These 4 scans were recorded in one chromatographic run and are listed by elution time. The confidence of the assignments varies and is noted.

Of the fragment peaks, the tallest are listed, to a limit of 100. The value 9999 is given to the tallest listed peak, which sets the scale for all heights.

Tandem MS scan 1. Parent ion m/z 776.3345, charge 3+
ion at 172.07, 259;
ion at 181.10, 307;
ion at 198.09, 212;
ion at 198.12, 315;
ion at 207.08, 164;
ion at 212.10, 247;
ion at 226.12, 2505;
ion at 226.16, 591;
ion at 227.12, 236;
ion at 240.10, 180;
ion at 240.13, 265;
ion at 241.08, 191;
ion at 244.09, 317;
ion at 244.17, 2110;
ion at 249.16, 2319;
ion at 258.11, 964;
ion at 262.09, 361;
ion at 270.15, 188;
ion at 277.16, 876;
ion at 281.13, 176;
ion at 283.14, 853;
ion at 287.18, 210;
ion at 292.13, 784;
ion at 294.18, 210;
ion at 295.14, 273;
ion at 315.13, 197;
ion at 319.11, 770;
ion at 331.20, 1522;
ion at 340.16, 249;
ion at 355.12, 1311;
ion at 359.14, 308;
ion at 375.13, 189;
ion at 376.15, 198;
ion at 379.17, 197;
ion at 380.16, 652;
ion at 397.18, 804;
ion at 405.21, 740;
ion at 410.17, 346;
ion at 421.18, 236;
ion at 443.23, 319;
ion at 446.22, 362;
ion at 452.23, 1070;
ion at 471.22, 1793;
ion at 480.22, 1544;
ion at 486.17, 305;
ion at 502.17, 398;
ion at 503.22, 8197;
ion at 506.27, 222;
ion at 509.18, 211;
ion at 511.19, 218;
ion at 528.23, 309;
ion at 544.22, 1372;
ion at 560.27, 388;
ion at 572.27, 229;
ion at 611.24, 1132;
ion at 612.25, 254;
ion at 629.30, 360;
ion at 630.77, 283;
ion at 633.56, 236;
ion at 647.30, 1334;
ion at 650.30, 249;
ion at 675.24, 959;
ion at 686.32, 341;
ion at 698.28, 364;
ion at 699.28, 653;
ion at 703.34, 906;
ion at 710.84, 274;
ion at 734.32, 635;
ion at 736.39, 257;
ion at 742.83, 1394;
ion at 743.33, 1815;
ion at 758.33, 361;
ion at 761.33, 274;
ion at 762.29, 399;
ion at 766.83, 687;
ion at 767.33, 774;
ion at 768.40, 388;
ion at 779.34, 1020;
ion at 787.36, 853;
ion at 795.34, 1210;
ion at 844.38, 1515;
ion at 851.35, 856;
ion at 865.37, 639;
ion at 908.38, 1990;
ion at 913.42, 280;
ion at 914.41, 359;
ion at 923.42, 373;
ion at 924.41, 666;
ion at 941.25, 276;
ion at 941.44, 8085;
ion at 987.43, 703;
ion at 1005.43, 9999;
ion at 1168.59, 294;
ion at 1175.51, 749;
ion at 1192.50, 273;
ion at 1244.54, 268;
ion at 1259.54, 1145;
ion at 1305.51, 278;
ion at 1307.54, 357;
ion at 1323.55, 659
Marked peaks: 172.07 is GGG internal; 212.10 is PGG internal; 226.16 is y2-H2O+; 244.09 is EGG internal; 244.17 is y2+; 249.16 is a2+; 262.09 is GGM(ox) internal; 277.16 is b2+; 283.14 is PQG internal; 315.13 is QEG internal; 319.11 is GGGM(ox) internal; 331.20 is y3+; 340.16 is PQGG internal; 359.14 is GGM(ox)P internal; 375.13 is EGGM internal; 397.18 is PQGGG internal; 405.21 is b3+; 446.22 is y4+; 471.22 is y10-CH4SO++; 503.22 is y10++; 544.22 is PQGGGM(ox) internal; 560.27 is y5+; 629.30 is y6-H2O+; 647.30 is y6+; 761.33 is b7-H2O+; 779.34 is b7+; 787.36 is y8-CH4SO+; 844.38 is y9-CH4SO+; 851.35 is y8+; 908.38 is y9+; 941.44 is y10-CH4SO+; 987.43 is b9-NH3+; 1005.43 is y10+; 1175.51 is b12+; 1259.54 is y14-CH4SO+; 1305.51 is b13-NH3+; 1323.55 is y14+
Assignment: LYQEGGMPQGGGM(ox)PGGM(ox)SNDSPK
Reliability: about even, 55%
Lower-ranked matches: LYQEGGM(ox)PQGGGMPGGM(ox)SNDSPK [about even, 45%]
The fragments leave the site open.

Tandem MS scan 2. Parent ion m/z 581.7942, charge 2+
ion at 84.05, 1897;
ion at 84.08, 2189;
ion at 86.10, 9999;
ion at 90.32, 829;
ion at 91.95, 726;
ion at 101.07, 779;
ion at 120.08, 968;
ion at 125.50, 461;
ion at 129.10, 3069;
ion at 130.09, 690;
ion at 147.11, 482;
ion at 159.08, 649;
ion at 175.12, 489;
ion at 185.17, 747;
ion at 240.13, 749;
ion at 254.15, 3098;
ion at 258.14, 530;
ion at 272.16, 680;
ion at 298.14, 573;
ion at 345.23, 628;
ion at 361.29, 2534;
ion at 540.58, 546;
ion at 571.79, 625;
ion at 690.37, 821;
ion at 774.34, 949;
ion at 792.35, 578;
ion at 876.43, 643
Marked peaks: -
Assignment: unassigned

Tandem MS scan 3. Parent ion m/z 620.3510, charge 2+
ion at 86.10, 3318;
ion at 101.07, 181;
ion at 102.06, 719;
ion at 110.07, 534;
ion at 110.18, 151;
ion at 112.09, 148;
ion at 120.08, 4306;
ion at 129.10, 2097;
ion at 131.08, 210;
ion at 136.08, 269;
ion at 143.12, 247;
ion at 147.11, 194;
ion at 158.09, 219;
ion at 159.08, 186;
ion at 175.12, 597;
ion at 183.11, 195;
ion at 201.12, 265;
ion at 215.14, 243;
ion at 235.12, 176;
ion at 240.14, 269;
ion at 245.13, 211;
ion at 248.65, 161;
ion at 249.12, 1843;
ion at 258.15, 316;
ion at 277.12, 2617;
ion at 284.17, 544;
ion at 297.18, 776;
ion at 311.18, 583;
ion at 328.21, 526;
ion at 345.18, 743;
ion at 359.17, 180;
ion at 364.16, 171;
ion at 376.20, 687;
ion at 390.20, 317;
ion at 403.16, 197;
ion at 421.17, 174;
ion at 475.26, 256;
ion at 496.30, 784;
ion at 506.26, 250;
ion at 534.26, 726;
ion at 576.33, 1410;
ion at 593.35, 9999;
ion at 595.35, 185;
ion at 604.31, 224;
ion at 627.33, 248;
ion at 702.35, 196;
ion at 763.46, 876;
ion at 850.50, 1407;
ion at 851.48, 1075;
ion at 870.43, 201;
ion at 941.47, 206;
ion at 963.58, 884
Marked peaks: -
Assignment: no confident match

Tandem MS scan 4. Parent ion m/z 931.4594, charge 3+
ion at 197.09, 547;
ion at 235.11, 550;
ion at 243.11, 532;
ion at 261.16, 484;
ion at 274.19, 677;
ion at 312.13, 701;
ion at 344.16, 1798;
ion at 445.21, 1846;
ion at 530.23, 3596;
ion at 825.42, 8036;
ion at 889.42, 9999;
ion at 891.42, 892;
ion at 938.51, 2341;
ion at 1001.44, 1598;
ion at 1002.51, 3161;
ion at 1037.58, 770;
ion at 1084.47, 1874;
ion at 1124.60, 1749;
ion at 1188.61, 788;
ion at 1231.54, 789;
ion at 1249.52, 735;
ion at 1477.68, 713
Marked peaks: 235.11 is a2+; 243.11 is NQ internal; 261.16 is FL internal; 274.19 is y2+; 445.21 is y7++; 825.42 is y7-CH4SO+; 889.42 is y7+; 938.51 is y8-CH4SO+; 1001.44 is b9+; 1002.51 is y8+; 1037.58 is y9-CH4SO+; 1084.47 is b10-H2O+; 1124.60 is y10-CH4SO+; 1188.61 is y10+; 1231.54 is b11-H2O+
Assignment: DFNSEHSLATFLNQSVIPQM(ox)NEVR
Reliability: about even, 60%

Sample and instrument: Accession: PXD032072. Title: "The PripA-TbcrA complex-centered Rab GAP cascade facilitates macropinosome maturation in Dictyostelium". Sample organism: Dictyostelium discoideum. Proteolysis was carried out with trypsin. Spectra from Q Exactive, fragmentation method HCD.